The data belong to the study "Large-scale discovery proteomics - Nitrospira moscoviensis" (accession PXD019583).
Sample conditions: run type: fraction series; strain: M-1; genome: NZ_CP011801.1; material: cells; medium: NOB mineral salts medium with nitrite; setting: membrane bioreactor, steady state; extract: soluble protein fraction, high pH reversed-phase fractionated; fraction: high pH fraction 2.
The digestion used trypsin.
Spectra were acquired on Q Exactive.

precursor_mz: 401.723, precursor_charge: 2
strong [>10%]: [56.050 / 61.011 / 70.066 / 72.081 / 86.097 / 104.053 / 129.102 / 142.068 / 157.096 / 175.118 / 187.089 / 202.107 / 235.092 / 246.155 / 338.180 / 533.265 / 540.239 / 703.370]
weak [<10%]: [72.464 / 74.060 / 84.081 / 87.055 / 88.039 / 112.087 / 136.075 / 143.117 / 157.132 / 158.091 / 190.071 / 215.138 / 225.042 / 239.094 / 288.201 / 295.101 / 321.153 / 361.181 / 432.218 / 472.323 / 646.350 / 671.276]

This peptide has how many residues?
8 amino acid residues.

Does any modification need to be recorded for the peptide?
No, none to report.

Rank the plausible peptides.
VGLTADAR
Confidence: 99%

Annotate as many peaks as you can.
72.081 → immonium V
74.060 → immonium T
86.097 → immonium L/I
88.039 → immonium D
112.087 → immonium R-NH3
129.102 → a2
157.096 → b2
158.091 → y1-NH3
175.118 → y1
215.138 → internal LT
246.155 → y2
361.181 → y3
432.218 → y4
533.265 → y5
646.350 → y6
703.370 → y7

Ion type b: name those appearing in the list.
b2.